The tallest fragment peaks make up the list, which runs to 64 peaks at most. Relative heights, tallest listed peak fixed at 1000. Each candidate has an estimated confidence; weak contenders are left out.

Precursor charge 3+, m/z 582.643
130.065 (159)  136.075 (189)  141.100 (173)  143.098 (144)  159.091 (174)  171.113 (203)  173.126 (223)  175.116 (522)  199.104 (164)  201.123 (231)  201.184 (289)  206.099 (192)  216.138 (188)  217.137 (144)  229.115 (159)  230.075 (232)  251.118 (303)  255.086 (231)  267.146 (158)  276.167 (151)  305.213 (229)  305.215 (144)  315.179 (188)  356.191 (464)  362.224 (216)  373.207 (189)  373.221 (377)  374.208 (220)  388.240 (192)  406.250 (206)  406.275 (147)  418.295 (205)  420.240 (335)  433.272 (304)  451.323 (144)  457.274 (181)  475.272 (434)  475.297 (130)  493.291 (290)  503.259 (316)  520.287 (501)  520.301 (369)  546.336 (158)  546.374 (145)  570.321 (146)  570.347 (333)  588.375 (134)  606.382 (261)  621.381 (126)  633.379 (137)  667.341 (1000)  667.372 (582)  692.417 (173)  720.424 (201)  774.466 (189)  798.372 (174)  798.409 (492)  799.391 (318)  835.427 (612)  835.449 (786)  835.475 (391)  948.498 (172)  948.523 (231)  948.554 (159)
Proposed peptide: (itraq8)-TSLNDLMFFPTR
Confidence: near certain, 99%
Competing matches: none in contention
PTMs: an iTRAQ 8-plex tag on the N-terminus
Molecular formula: C72[13C]7H124N19[15N]O22S
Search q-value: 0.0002
Marked peaks: 835.45 b5 | 175.12 y1 | 520.29 y4 | 798.41 y6 | 356.19 y3-NH3 | 373.22 y3 | 503.26 y4-NH3 | 493.29 b2 | 606.38 b3 | 948.52 b6 | 305.21 whole tag | 720.42 b4 | 276.17 y2 | 588.38 b3-H2O

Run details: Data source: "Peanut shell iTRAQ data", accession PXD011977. The sample was prepared from Arachis hypogaea. Recorded for this sample: run type: fraction series; material: shell; extract: high-pH reversed-phase peptide fraction; itraq channels: mixed treatment conditions. Proteins were subjected to digestion with trypsin. Spectrometer: TripleTOF 5600.